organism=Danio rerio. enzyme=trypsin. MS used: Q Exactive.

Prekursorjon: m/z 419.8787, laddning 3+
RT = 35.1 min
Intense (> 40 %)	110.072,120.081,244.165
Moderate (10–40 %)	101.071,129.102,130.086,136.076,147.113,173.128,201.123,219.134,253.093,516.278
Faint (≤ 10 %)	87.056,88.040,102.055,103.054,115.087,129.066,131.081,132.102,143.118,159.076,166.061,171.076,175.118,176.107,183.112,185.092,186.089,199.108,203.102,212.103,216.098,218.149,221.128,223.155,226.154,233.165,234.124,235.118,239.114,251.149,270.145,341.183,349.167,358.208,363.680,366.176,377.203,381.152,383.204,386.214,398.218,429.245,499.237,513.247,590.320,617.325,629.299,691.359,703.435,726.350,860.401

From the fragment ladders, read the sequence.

Taking the precursor at m/z 419.8787 with its charge of 3+, we get a neutral mass of 1256.614 Da.

Beginning at water plus a proton (19.018), read the y ions from the C-terminus:
y1 147.113: +128.095 = K
y2 244.165: +97.052 = P
y3 358.208: +114.043 = N
y4 429.245: +71.037 = A
y5 516.278: +87.033 = S
y6 617.325: +101.047 = T
Taking the last y ion from MH+ leaves 640.30 = an unresolved gap

The b ions, taken from the N-terminus, build up from a proton (1.007):
b(n) 398.218: +397.211 = an unresolved gap
b(n) 513.247: +115.029 = D

Given the precursor mass, the b ion at 513.247 and the y ion at 617.325 break bonds that are 128.06 apart: Q

What the steps support is (397.211 Da)DQTSANPK; they leave the rest open.

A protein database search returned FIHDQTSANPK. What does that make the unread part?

Gap 397.211 -> FIH (397.211)
Peptide mass: 1256.615 Da (calculated).

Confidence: 99%
Peak assignments: 120.081 [immonium F], 110.072 [immonium H], 244.165 [y2], 129.102 [y1-H2O], 147.113 [y1], 253.093 [HD internal], 516.278 [y5], 130.086 [y1-NH3], 101.071 [immonium Q], 429.245 [y4], 251.149 [IH internal], 233.165 [a2], 226.154 [y2-H2O], 358.208 [y3], 87.056 [immonium N], 398.218 [b3], 341.183 [y3-NH3], 88.040 [immonium D], 366.176 [IHD internal], 212.103 [NP internal], 159.076 [SA internal], 499.237 [y9++], 381.152 [HDQ internal], 131.081 [SA-CO internal], 513.247 [b4], 617.325 [y6], 223.155 [IH-CO internal], 186.089 [AN internal]